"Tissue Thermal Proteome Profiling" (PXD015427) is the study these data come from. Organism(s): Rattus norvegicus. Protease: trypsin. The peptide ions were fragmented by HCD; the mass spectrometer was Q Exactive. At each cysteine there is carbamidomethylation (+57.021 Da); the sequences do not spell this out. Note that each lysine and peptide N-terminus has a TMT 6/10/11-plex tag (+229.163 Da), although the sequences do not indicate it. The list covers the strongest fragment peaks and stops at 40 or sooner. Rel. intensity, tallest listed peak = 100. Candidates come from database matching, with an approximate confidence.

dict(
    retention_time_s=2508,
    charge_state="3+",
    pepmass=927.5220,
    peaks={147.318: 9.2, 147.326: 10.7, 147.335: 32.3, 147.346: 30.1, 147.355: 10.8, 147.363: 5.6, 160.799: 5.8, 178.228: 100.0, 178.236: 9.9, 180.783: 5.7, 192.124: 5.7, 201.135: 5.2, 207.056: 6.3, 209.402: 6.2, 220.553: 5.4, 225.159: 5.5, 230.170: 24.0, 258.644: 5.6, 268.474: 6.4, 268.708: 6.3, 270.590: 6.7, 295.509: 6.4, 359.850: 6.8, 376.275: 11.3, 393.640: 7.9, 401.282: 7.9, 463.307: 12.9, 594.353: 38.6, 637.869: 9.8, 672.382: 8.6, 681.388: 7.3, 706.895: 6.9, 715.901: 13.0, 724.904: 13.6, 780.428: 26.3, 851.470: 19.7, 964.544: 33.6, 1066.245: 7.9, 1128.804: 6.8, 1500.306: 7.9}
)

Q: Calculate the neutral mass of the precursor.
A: Neutral mass: 2779.544 Da; formula: (m/z − 1.00728) × 3.

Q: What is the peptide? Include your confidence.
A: {"KLTAEADSSSPTGILATSESK": "high"}

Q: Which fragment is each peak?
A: 230.170 -> tag ion | 376.275 -> y1+ | 401.282 -> b3++ | 463.307 -> y2+ | 594.353 -> b7++ | 637.869 -> b8++ | 672.382 -> b9-H2O++ | 681.388 -> b9++ | 715.901 -> b10-H2O++ | 724.904 -> b10++ | 780.428 -> y5+ | 851.470 -> y6+ | 964.544 -> y7+

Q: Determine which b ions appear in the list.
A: b3, b7, b8, b9 and b10.